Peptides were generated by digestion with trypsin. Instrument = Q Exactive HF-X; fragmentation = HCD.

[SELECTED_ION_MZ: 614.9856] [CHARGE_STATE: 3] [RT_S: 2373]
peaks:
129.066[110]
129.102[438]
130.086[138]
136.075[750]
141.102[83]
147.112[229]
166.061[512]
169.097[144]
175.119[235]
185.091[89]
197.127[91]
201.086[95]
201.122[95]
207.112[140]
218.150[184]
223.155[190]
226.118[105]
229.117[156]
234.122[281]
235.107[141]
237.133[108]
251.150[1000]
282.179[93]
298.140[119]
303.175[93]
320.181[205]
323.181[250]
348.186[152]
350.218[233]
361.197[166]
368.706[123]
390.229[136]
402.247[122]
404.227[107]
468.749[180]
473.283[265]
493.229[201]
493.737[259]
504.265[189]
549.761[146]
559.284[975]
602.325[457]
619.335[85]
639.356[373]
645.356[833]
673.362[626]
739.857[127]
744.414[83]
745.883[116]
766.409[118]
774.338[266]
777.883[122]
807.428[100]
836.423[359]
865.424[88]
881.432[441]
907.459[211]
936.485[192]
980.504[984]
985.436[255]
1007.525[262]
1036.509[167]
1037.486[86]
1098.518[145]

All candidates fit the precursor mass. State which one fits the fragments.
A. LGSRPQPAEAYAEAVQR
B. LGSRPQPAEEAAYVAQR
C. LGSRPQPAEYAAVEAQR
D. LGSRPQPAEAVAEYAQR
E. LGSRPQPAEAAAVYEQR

Answer: A

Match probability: 0.99
Matched peaks: 136.075: Y immonium; 673.362: y6; 602.325: y5; 639.356: b6; 836.423: y7; 473.283: y4; 1007.525: b10; 175.119: y1; 907.459: y8; 320.181: b6^2; 936.485: b9; 504.265: b10^2; 468.749: b9^2; 1036.509: y9; 368.706: b7^2; 402.247: y3; 298.140: int PAE; 404.227: b8^2; 303.175: y2; 865.424: y16^2